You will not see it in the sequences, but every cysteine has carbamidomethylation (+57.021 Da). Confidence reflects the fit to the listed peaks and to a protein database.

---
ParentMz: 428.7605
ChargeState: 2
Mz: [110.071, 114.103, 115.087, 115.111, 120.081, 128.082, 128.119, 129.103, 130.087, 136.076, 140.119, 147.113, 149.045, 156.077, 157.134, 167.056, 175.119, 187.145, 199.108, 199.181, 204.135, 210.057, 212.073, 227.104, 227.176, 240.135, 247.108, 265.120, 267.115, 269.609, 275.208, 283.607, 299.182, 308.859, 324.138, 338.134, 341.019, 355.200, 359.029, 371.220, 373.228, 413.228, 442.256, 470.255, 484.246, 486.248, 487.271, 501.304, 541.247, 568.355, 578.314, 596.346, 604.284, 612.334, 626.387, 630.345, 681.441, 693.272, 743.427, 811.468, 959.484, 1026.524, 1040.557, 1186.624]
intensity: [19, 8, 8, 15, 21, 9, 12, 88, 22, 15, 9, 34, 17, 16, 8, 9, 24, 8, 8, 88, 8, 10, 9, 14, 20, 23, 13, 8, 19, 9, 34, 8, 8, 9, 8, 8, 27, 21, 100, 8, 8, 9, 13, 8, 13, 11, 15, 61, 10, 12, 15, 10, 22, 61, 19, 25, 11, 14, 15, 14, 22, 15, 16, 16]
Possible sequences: {"LIEPEKK": 0.98}
PTMs: none
Monoisotopic mass: 855.5066 Da
Matched intensity: 38%
Bonds covered: 5 of 6
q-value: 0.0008
Assigned peaks: 147.11 (y1), 275.21 (y2), 501.30 (y4), 630.35 (y5), 743.43 (y6), 227.18 (b2), 129.10 (y1-H2O), 130.09 (y1-NH3), 612.33 (y5-H2O), 199.18 (a2), 355.20 (int. PEK)

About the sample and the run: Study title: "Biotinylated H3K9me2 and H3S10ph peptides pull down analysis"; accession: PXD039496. This sample is of Mus musculus origin. The digestion used trypsin. Note that the instrument was Orbitrap Fusion Lumos. Multiply charged fragments may be listed at their singly charged m/z, since the data were charge-deconvoluted.